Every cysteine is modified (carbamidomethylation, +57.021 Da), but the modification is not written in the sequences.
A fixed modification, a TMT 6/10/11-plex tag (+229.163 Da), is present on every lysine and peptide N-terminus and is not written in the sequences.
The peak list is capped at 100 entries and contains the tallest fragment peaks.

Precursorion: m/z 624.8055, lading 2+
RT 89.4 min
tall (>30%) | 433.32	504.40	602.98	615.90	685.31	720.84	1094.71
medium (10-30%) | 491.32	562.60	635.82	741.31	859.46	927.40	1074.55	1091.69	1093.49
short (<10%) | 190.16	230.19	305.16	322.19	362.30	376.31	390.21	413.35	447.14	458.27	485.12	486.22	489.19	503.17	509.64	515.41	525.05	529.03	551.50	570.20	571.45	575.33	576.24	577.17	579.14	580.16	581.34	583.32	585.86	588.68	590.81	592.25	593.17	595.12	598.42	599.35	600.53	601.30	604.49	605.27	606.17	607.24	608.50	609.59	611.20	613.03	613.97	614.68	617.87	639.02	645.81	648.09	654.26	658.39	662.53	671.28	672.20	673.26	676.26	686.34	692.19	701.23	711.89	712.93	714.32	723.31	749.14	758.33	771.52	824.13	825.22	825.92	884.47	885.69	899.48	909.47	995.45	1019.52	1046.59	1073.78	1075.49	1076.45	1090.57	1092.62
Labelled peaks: {"615.90": "p-18(2+)", "927.40": "b5", "741.31": "b4 or y5-17", "859.46": "y6", "1074.55": "b6", "491.32": "b2", "305.16": "y2-17", "909.47": "b5-18", "362.30": "a1", "654.26": "b3", "723.31": "b4-18", "390.21": "b1", "758.33": "y5", "1075.49": "b6+i", "322.19": "y2"}
Suggested sequence: CTYSWFR (99%)
Modifications: only the fixed ones | Theoretical neutral mass: 1247.5960 Da | Precursor error: +0.3 ppm | Share of listed intensity explained: 23% | Backbone bonds with an ion: 5 of 6 | Protein match: Protein ARV (PAPYR_5407, A0ABQ8UI20) | Location: 372-378 | Species: Paratrimastix pyriformis | Order taken from the database: S4-W5

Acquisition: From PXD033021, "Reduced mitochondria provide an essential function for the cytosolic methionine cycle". Organism(s): Paratrimastix pyriformis. The sample: material: cells; tmt channels: differential centrifugation subcellular fractions (LOPIT). Digested with trypsin. Spectra were acquired by CID fragmentation; the instrument was Orbitrap Fusion. MS2 resolution: low (0.5 m/z tolerance).